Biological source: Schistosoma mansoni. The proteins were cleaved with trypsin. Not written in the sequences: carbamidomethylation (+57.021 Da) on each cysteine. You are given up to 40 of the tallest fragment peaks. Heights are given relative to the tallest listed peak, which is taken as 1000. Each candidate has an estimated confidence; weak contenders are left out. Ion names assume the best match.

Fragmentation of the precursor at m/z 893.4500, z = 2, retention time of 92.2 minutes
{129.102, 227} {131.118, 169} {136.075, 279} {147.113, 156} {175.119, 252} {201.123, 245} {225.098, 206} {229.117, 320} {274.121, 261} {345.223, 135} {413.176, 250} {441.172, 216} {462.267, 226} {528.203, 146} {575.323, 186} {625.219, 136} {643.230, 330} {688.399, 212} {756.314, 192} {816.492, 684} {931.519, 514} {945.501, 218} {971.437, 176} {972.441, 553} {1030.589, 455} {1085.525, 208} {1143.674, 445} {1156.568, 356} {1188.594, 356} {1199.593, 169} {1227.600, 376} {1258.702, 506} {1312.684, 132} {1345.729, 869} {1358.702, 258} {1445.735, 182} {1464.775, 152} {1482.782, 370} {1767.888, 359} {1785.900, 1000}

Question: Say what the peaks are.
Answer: 175.119 is y1, 201.123 is internal DL-CO, 225.098 is internal HS, 229.117 is internal DL, 345.223 is y3, 413.176 is a4, 441.172 is b4, 528.203 is b5, 575.323 is y5, 625.219 is b6-H2O, 643.230 is b6, 688.399 is y6, 756.314 is b7, 816.492 is y7, 931.519 is y8, 1030.589 is y9, 1143.674 is y10, 1258.702 is y11, 1345.729 is y12, 1464.775 is y13-H2O, 1482.782 is y13, 1785.900 is precursor

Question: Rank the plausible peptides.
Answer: STDHSDLVDKLTEVAR [0.99]

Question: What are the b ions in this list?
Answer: b4, b5, b6 and b7.